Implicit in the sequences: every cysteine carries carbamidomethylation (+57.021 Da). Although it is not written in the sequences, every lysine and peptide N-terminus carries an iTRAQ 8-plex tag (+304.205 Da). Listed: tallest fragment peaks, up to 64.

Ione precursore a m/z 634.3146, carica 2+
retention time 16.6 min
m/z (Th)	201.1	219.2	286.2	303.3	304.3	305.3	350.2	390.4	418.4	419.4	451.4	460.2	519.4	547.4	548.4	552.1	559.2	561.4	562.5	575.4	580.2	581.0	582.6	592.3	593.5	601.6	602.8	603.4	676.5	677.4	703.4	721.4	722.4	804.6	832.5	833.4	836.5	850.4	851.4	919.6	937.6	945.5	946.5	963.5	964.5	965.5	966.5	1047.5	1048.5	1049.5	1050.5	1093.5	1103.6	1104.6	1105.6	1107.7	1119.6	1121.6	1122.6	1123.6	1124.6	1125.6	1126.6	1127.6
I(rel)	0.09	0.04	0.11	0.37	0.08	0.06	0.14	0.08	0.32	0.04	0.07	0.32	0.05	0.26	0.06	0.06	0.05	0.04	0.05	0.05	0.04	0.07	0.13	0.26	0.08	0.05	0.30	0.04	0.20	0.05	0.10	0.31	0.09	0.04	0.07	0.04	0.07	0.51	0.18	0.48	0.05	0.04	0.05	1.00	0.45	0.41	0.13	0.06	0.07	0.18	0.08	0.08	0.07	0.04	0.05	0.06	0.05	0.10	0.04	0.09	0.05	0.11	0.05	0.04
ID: LEECEQR - confident
PTMs: only the fixed ones
Molecular formula: C44[13C]7H86N15[15N]O19S
Monoisotopic mass: 1266.6181 Da
Error: -2.7 ppm
Bonds covered: 6 of 6
Measured neutral mass: 1266.615 Da
Annotation: 286.2 is y2-NH3 | 303.3 is y2 | 390.4 is a1 | 418.4 is b1 | 419.4 is b1+i | 519.4 is a2 | 547.4 is b2 | 548.4 is b2+i | 575.4 is y4-NH3 | 592.3 is y4 | 593.5 is y4+i | 676.5 is b3 | 677.4 is b3+i | 703.4 is y5-H2O | 721.4 is y5 | 722.4 is y5+i | 832.5 is y6-H2O | 836.5 is b4 | 850.4 is y6 | 851.4 is y6+i | 937.6 is a5 | 1093.5 is b6

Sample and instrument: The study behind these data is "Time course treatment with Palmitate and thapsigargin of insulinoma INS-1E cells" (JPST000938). Derived from Rattus rattus. Conditions of this sample: material: INS-1E insulinoma cells; strain: INS-1E. Digestion of the proteins employed trypsin. The peptide ions were fragmented by CID; the mass spectrometer was LTQ Orbitrap Velos. The fragment scans are low resolution (about ±0.5 m/z).